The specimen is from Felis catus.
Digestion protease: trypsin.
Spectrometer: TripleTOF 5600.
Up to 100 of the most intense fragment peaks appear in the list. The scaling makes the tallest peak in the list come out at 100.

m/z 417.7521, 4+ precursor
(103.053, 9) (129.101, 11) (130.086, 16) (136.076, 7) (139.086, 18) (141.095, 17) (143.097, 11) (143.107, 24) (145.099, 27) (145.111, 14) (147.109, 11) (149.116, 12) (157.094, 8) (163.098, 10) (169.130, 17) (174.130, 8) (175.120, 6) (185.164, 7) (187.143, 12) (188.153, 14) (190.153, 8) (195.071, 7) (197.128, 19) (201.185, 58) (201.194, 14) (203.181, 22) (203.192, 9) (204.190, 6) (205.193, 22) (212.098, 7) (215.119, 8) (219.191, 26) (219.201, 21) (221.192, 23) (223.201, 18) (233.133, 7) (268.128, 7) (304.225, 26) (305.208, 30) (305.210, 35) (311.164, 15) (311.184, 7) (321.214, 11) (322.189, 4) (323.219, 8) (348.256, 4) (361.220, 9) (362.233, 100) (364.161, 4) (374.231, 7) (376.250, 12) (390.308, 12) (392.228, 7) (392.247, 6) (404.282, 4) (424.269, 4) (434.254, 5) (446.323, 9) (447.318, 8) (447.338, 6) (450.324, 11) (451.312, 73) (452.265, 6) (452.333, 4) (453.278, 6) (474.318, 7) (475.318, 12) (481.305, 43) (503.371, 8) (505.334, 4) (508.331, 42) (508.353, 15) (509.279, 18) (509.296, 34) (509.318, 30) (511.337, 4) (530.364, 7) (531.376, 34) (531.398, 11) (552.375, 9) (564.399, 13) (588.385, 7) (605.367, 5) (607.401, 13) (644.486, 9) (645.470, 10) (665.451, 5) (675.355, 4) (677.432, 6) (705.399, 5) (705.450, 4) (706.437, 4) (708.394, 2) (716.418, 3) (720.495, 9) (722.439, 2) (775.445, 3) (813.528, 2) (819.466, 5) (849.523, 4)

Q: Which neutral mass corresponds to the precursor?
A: 1666.979 Da [(m/z − 1.00728) × 4].

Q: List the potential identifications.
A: (+304.21)-GFPVNPSTLK(+304.21) [0.98]

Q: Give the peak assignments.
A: tag ion (305.210), b_1+ (362.233), y_1+ (451.312), a_2+ (481.305), b_2+ (509.296), y_2+ (564.399), y_3+ (665.451), b_5+ (819.466), y_5+ (849.523)

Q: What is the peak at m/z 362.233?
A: At m/z 362.233: b_1+, corresponding to the first residue (G), charge 1+.

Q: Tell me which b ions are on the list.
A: b1, b2 and b5.